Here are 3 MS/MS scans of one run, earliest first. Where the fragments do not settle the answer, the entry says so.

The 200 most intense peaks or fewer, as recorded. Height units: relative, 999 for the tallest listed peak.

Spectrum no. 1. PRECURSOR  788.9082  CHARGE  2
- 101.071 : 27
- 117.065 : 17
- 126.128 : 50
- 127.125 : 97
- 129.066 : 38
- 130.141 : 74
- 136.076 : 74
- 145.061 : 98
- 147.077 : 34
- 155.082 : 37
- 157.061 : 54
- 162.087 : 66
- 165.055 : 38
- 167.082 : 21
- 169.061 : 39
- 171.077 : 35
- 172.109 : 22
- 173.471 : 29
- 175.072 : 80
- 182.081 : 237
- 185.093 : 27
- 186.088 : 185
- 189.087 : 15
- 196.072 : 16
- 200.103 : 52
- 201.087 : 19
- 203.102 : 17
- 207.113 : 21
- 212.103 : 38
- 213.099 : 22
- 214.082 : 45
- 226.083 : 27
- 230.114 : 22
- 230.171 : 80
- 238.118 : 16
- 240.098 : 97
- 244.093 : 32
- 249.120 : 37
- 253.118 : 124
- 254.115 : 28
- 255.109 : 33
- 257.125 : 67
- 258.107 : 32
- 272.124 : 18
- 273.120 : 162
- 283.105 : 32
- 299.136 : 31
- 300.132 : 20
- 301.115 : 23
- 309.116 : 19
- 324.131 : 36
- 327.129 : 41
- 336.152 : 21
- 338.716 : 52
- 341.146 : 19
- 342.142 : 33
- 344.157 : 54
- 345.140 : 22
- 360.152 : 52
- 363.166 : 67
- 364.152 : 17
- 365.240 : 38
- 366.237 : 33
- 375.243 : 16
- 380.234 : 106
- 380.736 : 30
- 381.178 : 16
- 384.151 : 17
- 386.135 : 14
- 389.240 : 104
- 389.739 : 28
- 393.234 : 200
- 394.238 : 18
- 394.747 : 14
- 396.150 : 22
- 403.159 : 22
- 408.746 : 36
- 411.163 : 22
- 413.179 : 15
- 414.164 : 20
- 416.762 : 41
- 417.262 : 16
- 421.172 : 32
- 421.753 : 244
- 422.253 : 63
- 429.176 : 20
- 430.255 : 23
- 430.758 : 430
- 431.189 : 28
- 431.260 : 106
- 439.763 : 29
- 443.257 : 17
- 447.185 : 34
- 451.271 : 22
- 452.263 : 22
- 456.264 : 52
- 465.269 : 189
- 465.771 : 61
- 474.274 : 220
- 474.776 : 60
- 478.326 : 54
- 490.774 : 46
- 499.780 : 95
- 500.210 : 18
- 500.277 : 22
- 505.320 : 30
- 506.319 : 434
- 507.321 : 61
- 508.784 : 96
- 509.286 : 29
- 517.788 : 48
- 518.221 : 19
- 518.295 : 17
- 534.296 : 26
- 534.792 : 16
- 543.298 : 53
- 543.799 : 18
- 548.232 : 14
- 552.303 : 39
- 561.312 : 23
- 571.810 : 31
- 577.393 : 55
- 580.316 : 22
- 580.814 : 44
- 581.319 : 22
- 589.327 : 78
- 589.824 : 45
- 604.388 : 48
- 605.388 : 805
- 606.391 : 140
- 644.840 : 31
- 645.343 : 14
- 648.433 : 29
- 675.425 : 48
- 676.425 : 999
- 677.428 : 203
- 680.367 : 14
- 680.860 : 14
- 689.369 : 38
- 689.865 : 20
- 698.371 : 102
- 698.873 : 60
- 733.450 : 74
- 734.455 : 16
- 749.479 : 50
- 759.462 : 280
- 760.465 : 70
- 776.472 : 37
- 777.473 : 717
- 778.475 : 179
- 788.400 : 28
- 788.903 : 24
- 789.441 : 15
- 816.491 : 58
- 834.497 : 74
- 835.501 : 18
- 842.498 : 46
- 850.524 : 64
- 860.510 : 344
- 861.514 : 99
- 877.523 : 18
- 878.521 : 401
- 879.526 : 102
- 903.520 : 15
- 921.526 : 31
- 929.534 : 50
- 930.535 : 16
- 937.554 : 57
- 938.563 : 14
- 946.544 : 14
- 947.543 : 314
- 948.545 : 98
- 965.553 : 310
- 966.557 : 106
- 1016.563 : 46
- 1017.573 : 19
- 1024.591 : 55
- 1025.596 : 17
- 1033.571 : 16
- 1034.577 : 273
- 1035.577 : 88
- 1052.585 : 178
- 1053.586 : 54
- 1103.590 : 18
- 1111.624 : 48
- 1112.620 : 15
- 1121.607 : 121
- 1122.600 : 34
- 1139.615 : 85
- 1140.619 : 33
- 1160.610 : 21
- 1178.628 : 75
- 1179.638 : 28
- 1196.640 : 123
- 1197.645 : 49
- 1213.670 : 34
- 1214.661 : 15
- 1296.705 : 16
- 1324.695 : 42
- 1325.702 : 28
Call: (+229.16)-YLVATTSSSGQAY (very strong, 99%)
Formula: C67[13C]4H110N15[15N]O24; Peptide ends: one end was not made by the enzyme; Order taken from the database: none
Fragment matches: 101.071 (Q immonium), 117.065 (internal-SG-28), 126.128 (tag reporter), 127.125 (tag reporter), 130.141 (tag reporter), 136.076 (Y immonium), 145.061 (internal-SG), 147.077 (internal-SS-28), 157.061 (internal-SS-18), 171.077 (internal-TS-18), 172.109 (internal-QA-28), 175.072 (internal-SS), 182.081 (y1), 185.093 (internal-TT-18), 186.088 (internal-GQ), 189.087 (internal-TS), 200.103 (internal-QA), 203.102 (internal-TT), 230.171 (tag ion), 253.118 (y2), 255.109 (internal-SGQ-18), 257.125 (internal-GQA), 273.120 (internal-SGQ), 344.157 (internal-SGQA), 360.152 (internal-SSGQ), 363.166 (y3-18), 364.152 (y3-17), 365.240 (a1), 381.178 (y3), 393.234 (b1), 394.238 (b1 isotope), 421.172 (y4-17), 478.326 (a2), 506.319 (b2), 507.321 (b2 isotope), 577.393 (a3), 605.388 (b3), 606.391 (b3 isotope), 648.433 (a4), 676.425 (b4), 677.428 (b4 isotope), 749.479 (a5), 759.462 (b5-18), 760.465 (b5-18 isotope), 777.473 (b5), 778.475 (b5 isotope), 788.903 (parent^2), 850.524 (a6), 860.510 (b6-18), 861.514 (b6-18 isotope), 878.521 (b6), 879.526 (b6 isotope), 937.554 (a7), 938.563 (a7 isotope), 947.543 (b7-18), 948.545 (b7-18 isotope), 965.553 (b7), 966.557 (b7 isotope), 1024.591 (a8), 1025.596 (a8 isotope), 1034.577 (b8-18), 1035.577 (b8-18 isotope), 1052.585 (b8), 1053.586 (b8 isotope), 1111.624 (a9), 1112.620 (a9 isotope), 1121.607 (b9-18), 1122.600 (b9-18 isotope), 1139.615 (b9), 1140.619 (b9 isotope), 1178.628 (b10-18), 1179.638 (b10-18 isotope), 1196.640 (b10), 1197.645 (b10 isotope), 1296.705 (a11), 1324.695 (b11), 1325.702 (b11 isotope)

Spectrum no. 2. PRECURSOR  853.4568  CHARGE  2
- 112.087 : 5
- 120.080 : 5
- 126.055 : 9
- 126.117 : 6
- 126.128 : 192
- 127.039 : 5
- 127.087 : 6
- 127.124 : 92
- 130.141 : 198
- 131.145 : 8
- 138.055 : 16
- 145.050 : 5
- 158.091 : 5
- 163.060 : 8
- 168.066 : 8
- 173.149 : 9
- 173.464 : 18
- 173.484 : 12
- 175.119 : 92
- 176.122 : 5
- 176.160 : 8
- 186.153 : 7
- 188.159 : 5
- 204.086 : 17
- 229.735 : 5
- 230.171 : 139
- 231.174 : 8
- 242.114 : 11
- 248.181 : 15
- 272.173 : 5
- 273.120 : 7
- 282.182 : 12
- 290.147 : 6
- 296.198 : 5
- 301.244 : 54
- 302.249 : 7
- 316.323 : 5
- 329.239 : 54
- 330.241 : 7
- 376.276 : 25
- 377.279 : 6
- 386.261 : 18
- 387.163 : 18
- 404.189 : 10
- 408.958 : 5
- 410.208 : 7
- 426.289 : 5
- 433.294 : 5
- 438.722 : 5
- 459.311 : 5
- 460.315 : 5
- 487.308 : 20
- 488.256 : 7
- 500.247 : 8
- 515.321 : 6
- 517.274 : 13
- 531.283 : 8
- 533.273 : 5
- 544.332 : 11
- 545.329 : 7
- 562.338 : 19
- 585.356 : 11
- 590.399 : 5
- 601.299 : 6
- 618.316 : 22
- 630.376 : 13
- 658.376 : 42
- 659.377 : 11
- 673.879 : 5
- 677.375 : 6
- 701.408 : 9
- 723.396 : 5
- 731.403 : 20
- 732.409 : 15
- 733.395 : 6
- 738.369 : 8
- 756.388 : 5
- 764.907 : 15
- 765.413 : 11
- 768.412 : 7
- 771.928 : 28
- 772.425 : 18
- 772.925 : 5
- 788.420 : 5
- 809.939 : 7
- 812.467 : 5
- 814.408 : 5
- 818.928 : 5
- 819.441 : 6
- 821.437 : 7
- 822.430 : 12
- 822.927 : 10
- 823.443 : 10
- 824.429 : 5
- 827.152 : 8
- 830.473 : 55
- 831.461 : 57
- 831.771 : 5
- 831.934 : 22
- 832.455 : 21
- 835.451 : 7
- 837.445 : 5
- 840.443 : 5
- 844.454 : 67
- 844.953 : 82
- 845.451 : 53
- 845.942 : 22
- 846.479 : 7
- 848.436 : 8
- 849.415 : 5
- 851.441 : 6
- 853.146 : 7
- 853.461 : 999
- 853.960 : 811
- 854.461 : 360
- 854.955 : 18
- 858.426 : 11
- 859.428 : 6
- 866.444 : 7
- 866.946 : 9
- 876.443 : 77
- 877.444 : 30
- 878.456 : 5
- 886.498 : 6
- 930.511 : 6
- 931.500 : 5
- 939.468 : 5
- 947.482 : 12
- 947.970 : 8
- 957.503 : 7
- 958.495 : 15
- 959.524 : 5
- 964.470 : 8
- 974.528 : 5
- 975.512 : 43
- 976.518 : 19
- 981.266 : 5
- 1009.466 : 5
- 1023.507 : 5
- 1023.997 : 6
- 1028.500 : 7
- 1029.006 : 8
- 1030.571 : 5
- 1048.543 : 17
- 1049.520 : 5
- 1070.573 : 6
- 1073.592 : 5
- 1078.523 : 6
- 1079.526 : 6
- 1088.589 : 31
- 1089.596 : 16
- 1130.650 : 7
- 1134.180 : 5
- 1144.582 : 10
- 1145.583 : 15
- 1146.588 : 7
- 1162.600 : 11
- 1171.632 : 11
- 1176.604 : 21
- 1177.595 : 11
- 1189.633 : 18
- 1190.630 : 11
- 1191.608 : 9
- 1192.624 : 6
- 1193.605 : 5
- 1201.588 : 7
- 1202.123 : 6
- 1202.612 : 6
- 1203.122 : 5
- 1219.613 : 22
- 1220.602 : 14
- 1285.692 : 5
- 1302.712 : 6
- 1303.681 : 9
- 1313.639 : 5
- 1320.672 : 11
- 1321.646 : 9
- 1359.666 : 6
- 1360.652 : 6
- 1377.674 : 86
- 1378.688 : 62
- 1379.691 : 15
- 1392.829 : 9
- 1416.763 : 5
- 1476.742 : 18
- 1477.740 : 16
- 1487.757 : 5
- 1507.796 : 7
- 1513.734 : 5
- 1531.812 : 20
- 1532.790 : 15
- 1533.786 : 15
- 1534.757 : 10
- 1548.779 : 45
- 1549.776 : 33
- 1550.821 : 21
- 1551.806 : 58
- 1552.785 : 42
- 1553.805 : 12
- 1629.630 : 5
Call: (+229.16)-VGTGNW(+31.99)VITLNDR (strong, 90%)
Formula: C71[13C]4H121N20[15N]O24; Order taken from the database: none
Fragment matches: 112.087 (R-17 immonium), 126.117 (tag reporter), 126.128 (tag reporter), 127.124 (tag reporter), 130.141 (tag reporter), 131.145 (tag reporter), 158.091 (y1-17), 175.119 (y1), 176.122 (y1 isotope), 230.171 (tag ion), 231.174 (tag ion isotope), 273.120 (y2-17), 290.147 (y2), 301.244 (a1), 302.249 (a1 isotope), 329.239 (b1), 330.241 (b1 isotope), 386.261 (b2), 387.163 (y3-17), 404.189 (y3), 459.311 (a3), 487.308 (b3), 500.247 (y4-17), 517.274 (y4), 544.332 (b4), 601.299 (y5-17), 618.316 (y5), 630.376 (a5), 658.376 (b5), 659.377 (b5 isotope), 731.403 (y6), 732.409 (y6 isotope), 812.467 (y7-18), 830.473 (y7), 844.454 (parent-18^2), 844.953 (parent-17^2), 845.451 (parent-17^2 isotope), 853.461 (parent^2), 853.960 (parent^2 isotope), 854.461 (parent^2 2nd isotope), 854.955 (parent^2 3rd isotope), 858.426 (b6-18), 859.428 (b6-18 isotope), 876.443 (b6), 877.444 (b6 isotope), 957.503 (b7-18), 958.495 (b7-17), 975.512 (b7), 976.518 (b7 isotope), 1048.543 (y8), 1070.573 (b8-18), 1088.589 (b8), 1089.596 (b8 isotope), 1144.582 (y9-18), 1162.600 (y9), 1171.632 (b9-18), 1189.633 (b9), 1190.630 (b9 isotope), 1201.588 (y10-18), 1219.613 (y10), 1285.692 (b10-17), 1302.712 (b10), 1320.672 (y11), 1359.666 (y12-18), 1360.652 (y12-17), 1377.674 (y12), 1378.688 (y12 isotope), 1379.691 (y12 2nd isotope), 1416.763 (b11), 1531.812 (b12)

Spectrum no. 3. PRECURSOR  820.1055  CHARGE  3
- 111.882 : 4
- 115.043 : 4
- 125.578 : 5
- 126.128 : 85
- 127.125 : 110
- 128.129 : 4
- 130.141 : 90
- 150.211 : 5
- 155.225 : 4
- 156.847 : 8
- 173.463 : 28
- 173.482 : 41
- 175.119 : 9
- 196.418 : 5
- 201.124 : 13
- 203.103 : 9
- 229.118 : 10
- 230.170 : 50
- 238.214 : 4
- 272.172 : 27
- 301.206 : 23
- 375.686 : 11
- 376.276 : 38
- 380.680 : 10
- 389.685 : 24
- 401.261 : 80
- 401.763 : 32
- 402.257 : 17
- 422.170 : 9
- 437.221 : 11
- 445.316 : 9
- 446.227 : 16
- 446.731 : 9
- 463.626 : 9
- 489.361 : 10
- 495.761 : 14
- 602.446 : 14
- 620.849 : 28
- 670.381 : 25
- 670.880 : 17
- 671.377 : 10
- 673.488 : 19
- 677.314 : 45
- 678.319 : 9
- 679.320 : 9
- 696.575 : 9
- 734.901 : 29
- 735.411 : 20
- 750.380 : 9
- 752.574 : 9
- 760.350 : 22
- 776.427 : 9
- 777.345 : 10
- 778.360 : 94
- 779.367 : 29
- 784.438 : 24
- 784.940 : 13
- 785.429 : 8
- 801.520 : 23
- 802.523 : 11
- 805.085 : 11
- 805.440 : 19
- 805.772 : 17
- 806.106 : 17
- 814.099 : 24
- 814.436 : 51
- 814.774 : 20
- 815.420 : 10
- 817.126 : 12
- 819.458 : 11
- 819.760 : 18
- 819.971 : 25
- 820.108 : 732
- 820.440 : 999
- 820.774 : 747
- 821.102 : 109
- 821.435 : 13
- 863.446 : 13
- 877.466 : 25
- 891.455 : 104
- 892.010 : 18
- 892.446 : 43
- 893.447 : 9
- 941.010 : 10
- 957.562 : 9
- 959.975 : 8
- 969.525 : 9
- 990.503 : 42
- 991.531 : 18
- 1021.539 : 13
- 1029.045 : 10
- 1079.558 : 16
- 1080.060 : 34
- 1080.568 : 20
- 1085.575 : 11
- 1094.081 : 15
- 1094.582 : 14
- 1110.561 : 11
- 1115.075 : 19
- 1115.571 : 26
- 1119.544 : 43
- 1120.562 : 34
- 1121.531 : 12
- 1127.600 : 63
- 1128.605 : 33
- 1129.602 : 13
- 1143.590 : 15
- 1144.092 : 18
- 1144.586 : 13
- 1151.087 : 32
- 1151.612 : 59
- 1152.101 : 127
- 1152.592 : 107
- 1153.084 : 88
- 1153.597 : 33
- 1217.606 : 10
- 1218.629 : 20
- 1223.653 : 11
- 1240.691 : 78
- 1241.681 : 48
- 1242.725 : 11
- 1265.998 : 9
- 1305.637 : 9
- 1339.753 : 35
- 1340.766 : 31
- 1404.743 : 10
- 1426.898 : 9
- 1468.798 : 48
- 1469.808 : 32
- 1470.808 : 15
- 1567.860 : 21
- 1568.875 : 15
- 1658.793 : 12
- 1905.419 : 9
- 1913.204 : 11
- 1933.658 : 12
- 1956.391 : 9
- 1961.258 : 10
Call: (+229.16)-ATC(+57.02)DTIVEVLN(-17.03)GGDATK(+229.16)PR (moderate, 70%)
Fragment matches: 126.128 (tag reporter), 127.125 (tag reporter), 128.129 (tag reporter), 130.141 (tag reporter), 175.119 (y1), 201.124 (internal-VE-28), 229.118 (internal-VE), 230.170 (tag ion), 272.172 (y2), 301.206 (b1), 401.261 (y5^2), 401.763 (y5^2 isotope), 402.257 (b2), 620.849 (y10^2), 670.381 (y11^2), 670.880 (y11^2 isotope), 671.377 (y11^2 2nd isotope), 677.314 (b4), 678.319 (b4 isotope), 734.901 (y12^2), 760.350 (b5-18), 778.360 (b5), 779.367 (b5 isotope), 784.438 (y13^2), 784.940 (y13^2 isotope), 801.520 (y5), 802.523 (y5 isotope), 814.099 (parent-18^3), 814.436 (parent-17^3), 814.774 (parent-17^3 isotope), 820.108 (parent^3), 820.440 (parent^3 isotope), 820.774 (parent^3 2nd isotope), 821.102 (parent^3 3rd isotope), 863.446 (a6), 891.455 (b6), 990.503 (b7), 1029.045 (y17^2), 1079.558 (y18^2), 1080.060 (y18^2 isotope), 1080.568 (y18^2 2nd isotope), 1085.575 (b17-17^2), 1094.081 (b17^2), 1094.582 (b17^2 isotope), 1110.561 (y9-17), 1119.544 (b8), 1127.600 (y9), 1128.605 (y9 isotope), 1129.602 (y9 2nd isotope), 1218.629 (b9), 1223.653 (y10-17), 1240.691 (y10), 1339.753 (y11), 1340.766 (y11 isotope), 1468.798 (y12), 1469.808 (y12 isotope), 1470.808 (y12 2nd isotope), 1567.860 (y13), 1568.875 (y13 isotope)

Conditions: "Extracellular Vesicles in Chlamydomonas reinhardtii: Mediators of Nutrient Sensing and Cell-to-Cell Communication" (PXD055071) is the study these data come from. Species sampled: Chlamydomonas reinhardtii. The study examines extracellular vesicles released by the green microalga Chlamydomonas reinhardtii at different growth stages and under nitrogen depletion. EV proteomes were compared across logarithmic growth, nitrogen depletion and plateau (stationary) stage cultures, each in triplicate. Conditions of this sample: material: extracellular vesicles from culture medium. Proteins were proteolysed with trypsin. Acquisition details: instrument Orbitrap Fusion, fragmentation HCD.